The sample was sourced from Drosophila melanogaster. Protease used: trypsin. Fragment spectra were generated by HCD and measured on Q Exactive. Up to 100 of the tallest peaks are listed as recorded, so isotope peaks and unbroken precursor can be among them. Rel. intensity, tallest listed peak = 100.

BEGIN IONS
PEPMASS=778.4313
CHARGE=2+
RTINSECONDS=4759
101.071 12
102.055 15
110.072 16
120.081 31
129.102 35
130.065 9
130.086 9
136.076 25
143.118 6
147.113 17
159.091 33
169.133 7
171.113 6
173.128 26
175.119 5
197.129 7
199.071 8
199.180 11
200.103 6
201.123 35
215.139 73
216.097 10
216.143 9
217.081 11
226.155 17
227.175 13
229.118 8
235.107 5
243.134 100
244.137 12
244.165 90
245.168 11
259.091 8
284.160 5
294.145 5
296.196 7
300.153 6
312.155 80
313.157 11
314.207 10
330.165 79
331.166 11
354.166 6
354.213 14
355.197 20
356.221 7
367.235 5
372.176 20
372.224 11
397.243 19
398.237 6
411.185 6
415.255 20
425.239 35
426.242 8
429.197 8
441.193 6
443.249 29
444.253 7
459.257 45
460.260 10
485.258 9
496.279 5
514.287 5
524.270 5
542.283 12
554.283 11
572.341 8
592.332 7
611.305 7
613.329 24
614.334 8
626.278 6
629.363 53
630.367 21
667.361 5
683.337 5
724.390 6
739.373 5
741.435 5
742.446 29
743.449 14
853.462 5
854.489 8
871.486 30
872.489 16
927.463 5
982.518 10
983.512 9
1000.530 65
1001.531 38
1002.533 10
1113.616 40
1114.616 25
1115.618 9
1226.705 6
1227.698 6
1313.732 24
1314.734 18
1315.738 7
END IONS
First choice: IESLIEELGISQPK, probability 0.99
Mods: none; Calculated monoisotopic mass: 1554.8505 Da; Precursor error: -1.6 ppm; Share of listed intensity explained: 81%; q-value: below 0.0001; Species: Drosophila melanogaster; Stretches of unproven order: I1-E2
What each peak is: b2 = 243.13 | y2 = 244.17 | b3-H2O = 312.16 | b3 = 330.17 | a2 = 215.14 | y9 = 1000.53 | y6 = 629.36 | y4 = 459.26 | y10 = 1113.62 | y9 iso1 = 1001.53 | y1-H2O = 129.10 | b4-H2O = 425.24 | internal-SL = 201.12 | y8 = 871.49 | b4 = 443.25 | y7 = 742.45 | internal-SL-CO = 173.13 | y10 iso1 = 1114.62 | y12 = 1313.73 | y6 iso1 = 630.37 | a4 = 415.26 | y3-NH3 = 355.20 | internal-IEE = 372.18 | y12 iso1 = 1314.73 | y1 = 147.11 | y2-H2O = 226.16 | y8 iso1 = 872.49 | imm. E = 102.06 | y7 iso1 = 743.45 | y3-H2O = 354.21 | internal-LI = 227.18 | b2 iso1 = 244.14 | imm. Q = 101.07 | internal-LI-CO = 199.18 | b3 iso1 = 331.17 | b3-H2O iso1 = 313.16 | y2 iso1 = 245.17 | y3 = 372.22 | internal-ES = 217.08 | y9 iso2 = 1002.53 | y9-H2O = 982.52 | internal-SLI = 314.21 | internal-SQ = 216.10 | y4 iso1 = 460.26 | y1-NH3 = 130.09 | a2 iso1 = 216.14 | internal-LIEE = 485.26 | y10 iso2 = 1115.62 | internal-EE = 259.09 | internal-ES-H2O = 199.07 | internal-EELG = 429.20 | b4-H2O iso1 = 426.24 | y5 = 572.34 | y12 iso2 = 1315.74 | internal-SLI-H2O = 296.20 | b4 iso1 = 444.25 | internal-LIE = 356.22 | internal-IEE-H2O = 354.17 | y11 = 1226.71 | internal-LG-CO = 143.12 | y11 iso1 = 1227.70 | internal-ELG = 300.15 | internal-LG = 171.11 | b6-H2O = 667.36